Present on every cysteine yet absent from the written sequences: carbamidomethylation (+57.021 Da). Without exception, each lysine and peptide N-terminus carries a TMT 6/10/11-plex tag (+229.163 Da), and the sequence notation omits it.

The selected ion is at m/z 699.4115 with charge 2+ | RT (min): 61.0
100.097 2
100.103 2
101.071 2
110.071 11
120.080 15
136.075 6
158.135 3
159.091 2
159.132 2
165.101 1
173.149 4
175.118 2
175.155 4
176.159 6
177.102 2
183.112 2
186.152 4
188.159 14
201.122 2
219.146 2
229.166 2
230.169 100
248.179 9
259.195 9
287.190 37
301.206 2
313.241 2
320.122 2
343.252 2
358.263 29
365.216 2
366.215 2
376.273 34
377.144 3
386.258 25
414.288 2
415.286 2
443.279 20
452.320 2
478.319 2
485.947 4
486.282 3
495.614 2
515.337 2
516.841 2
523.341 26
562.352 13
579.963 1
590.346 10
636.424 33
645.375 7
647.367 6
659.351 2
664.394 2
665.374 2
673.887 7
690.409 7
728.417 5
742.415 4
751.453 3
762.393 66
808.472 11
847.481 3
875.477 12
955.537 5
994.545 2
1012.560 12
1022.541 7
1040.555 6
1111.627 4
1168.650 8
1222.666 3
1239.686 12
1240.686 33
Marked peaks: {"y1 +K": 376.27, "y2 +F": 523.34, "y3 +I": 636.42, "y4 +D": 751.45, "y5 +G": 808.47, "y6 +F": 955.54, "y7 +G": 1012.56, "y8 +V": 1111.63, "b1 +G": 287.19, "b2 +V": 386.26, "b3 +G": 443.28, "b4 +F": 590.35, "b5 +G": 647.37, "b6 +D": 762.39, "b7 +I": 875.48, "b8 +F": 1022.54, "y7-18": 994.55, "a1": 259.20, "a2": 358.26, "a3": 415.29, "a4": 562.35, "a7": 847.48, "prec-18^2": 690.41, "int FGD": 320.12, "int GFGD": 377.14, "imm. F": 120.08, "cleaved tag": 230.17}
Best match: GVGFGDIFK (very high, 99%)
Explained intensity: 71%; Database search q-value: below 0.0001; Taxon: Mus musculus; Order not shown by the fragments: none

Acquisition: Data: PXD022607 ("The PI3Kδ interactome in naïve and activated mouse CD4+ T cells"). Sample source (organism): Mus musculus. Conditions of this sample: material: CD4+ T cell blasts; extract: streptavidin affinity purification; mixed: p110δ-AviTag vs control pull-down, unstimulated vs TCR-stimulated. Protease used: trypsin. MS2 spectra: HCD, acquired on Q Exactive Plus.